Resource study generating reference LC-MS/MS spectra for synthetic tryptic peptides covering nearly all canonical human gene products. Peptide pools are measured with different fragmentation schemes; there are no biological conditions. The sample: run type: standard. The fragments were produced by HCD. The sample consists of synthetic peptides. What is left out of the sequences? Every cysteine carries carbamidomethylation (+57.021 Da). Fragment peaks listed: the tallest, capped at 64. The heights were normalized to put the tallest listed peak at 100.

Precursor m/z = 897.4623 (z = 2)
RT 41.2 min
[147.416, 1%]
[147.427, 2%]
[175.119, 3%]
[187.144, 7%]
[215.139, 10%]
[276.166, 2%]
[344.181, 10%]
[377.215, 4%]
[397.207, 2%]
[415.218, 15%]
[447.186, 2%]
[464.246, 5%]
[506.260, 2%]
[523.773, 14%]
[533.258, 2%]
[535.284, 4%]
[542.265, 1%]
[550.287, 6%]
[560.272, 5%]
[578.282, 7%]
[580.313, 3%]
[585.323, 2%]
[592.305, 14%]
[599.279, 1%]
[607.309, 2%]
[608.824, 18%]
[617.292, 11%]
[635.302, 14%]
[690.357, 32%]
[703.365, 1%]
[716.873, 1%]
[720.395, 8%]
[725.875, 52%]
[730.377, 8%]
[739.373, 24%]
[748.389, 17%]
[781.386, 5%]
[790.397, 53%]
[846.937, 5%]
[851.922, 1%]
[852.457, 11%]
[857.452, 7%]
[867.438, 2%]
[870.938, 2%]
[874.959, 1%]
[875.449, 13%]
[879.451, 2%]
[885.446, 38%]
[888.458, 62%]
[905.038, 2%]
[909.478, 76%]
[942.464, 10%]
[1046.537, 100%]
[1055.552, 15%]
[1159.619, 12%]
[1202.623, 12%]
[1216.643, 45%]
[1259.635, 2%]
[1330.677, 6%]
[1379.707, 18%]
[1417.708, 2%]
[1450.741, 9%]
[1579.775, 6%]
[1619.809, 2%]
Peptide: TLEAYGIHGLFGASTTR (confident)
Modified residues: none
Matched intensity: 96%
Assigned peaks: y1 = 175.119; a2 = 187.144; b2 = 215.139; y2 = 276.166; b3 = 344.181; y3 = 377.215; b4-H2O = 397.207; b4 = 415.218; y4 = 464.246; y10 2+ = 523.773; y5 = 535.284; a5 = 550.287; b5-H2O = 560.272; b5 = 578.282; y11 2+ = 580.313; y6 = 592.305; a6 = 607.309; y12 2+ = 608.824; b6-H2O = 617.292; b6 = 635.302; y13 2+ = 690.357; y14-H2O 2+ = 716.873; a7 = 720.395; y14 2+ = 725.875; b7-H2O = 730.377; y7 = 739.373; b7 = 748.389; y15-H2O 2+ = 781.386; y15 2+ = 790.397; y16 2+ = 846.937; y8 = 852.457; a8 = 857.452; b8-H2O = 867.438; b8 = 885.446; precursor-H2O 2+ = 888.458; y9 = 909.478; b9 = 942.464; y10 = 1046.537; b10 = 1055.552; y11 = 1159.619; b11 = 1202.623; y12 = 1216.643; b12 = 1259.635; b13 = 1330.677; y13 = 1379.707; b14 = 1417.708; y14 = 1450.741; y15 = 1579.775; b16 = 1619.809